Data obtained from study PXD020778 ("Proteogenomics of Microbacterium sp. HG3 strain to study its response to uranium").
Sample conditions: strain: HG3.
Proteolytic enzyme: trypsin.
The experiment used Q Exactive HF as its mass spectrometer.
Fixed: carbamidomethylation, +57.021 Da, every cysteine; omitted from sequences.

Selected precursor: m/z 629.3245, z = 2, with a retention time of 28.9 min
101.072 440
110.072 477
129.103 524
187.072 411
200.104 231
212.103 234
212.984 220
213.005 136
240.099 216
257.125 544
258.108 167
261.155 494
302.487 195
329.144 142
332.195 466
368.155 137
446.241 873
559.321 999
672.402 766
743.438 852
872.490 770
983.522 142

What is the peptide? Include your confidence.
EGAQEAIINAGGK (confidence 99%)

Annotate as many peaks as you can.
y6 at 559.321; y5 at 446.241; y8 at 743.438; y9 at 872.490; y7 at 672.402; internal GAQ at 257.125; y1-H2O at 129.103; y3 at 261.155; y4 at 332.195; Q immonium at 101.072; b2 at 187.072; internal AQ at 200.104; b3-H2O at 240.099; b3 at 258.108; internal AQE at 329.144; y10-NH3 at 983.522; b4-H2O at 368.155

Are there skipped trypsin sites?
Count: 0.

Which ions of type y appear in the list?
y3, y4, y5, y6, y7, y8 and y9.

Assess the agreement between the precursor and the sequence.
Taking 629.3253 as the calculated m/z, the error equals -1.3 ppm.